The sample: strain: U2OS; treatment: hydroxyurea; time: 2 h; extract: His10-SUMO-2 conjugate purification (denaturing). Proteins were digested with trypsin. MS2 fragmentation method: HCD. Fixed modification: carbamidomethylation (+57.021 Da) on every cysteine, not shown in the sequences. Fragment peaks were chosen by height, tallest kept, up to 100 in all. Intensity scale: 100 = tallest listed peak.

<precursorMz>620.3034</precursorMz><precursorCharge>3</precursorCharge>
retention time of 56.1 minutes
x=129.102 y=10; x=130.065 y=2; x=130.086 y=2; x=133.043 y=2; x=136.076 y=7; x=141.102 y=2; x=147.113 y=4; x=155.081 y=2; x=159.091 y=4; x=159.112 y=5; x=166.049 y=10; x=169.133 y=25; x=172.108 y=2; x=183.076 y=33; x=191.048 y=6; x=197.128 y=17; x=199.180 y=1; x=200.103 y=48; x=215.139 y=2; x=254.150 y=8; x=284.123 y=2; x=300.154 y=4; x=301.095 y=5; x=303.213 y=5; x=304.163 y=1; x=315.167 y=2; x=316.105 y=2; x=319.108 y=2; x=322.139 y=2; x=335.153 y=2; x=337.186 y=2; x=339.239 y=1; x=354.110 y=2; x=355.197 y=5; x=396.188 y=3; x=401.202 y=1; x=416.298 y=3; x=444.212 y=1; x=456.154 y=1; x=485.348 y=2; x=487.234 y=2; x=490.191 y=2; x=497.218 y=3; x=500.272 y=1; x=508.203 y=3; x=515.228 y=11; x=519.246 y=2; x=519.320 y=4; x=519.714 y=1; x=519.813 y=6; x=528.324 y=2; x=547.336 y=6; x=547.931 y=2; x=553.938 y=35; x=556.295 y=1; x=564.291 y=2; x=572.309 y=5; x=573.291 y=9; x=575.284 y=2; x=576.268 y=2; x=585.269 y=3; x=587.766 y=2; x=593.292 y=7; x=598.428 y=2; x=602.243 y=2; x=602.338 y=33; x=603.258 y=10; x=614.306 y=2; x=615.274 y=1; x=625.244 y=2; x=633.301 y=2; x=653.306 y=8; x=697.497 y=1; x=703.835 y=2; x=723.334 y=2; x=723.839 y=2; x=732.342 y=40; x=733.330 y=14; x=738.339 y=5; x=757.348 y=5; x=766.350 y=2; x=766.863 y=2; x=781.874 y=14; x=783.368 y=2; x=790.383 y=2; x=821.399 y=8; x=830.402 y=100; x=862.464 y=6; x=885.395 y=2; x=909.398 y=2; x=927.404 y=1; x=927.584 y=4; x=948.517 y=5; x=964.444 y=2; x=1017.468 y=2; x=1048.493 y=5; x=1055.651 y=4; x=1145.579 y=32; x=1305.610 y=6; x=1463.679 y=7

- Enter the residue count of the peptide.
  A total of 16 residues.

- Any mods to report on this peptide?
  No, nothing to report.

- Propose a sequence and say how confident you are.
  AQPVGTCPGEEWMIRK
Estimated confidence: near certain, 99%

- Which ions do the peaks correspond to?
  y1 = 147.11, y2 = 303.21, y3 = 416.30, y4 = 547.34, y6 = 862.46, y9 = 1145.58, y9++ = 573.29, y10 = 1305.61, y10++ = 653.31, y11++ = 703.84, y12 = 1463.68, y12++ = 732.34, y13++ = 781.87, y14++ = 830.40, y14+++ = 553.94, b2 = 200.10, y1-H2O = 129.10, y1-NH3 = 130.09, y9-H2O++ = 564.29, y12-H2O++ = 723.33, y12-NH3++ = 723.84, y14-H2O++ = 821.40, b2-NH3 = 183.08, a2 = 172.11, parent-H2O+++ = 614.31, internal-PG = 155.08, internal-PV-CO = 169.13, internal-PV = 197.13, internal-PVG = 254.15, internal-PGE = 284.12, internal-GTC-H2O = 301.10, internal-GTC = 319.11, internal-PVGT = 355.20, internal-PVGTC = 515.23, Imm-C(cam) = 133.04, Imm-W = 159.09